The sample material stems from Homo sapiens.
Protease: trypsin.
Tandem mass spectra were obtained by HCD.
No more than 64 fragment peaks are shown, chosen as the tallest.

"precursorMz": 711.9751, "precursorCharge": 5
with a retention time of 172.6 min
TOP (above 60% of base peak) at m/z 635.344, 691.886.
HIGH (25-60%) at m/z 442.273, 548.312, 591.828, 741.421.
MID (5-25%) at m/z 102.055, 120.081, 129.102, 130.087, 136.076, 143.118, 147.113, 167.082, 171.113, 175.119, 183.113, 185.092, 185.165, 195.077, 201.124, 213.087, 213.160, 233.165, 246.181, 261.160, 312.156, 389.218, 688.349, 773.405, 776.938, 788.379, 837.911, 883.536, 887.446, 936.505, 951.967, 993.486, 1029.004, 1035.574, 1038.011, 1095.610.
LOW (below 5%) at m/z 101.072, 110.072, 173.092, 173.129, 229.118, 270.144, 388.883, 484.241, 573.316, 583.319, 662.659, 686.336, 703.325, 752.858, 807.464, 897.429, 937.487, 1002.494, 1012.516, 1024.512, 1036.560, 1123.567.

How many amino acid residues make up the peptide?
34 residues long.

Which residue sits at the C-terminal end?
K, lysine.

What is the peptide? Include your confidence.
IGPSEVENALMEHPAVVETAVISSPDPVRGEVVK
Chance of being right: 99%

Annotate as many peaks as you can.
ion	m/z
Imm-E	102.055
Imm-H	110.072
y1-H2O	129.102
y1-NH3	130.087
a2	143.118
y1	147.113
internal PS-H2O	167.082
b2	171.113
internal TA	173.092
y3++	173.129
internal IS-H2O	183.113
internal PS	185.092
internal VI-CO	185.165
internal IS	201.124
internal PD	213.087
internal VI	213.160
internal EV	229.118
y2	246.181
internal DPV	312.156
y8++	442.273
b5	484.241
y10++	548.312
y11++	591.828
y12++	635.344
y13++	691.886
y14++	741.421
b14++	752.858
y15++	776.938
b15++	788.379
b16++	837.911
y8	883.536
b17++	887.446
b9	897.429
b18++	951.967
b10-NH3	993.486
b19++	1002.494
b20-H2O++	1029.004
b20++	1038.011
y10	1095.610

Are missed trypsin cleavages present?
Yes; the enzyme missed 1, after R29.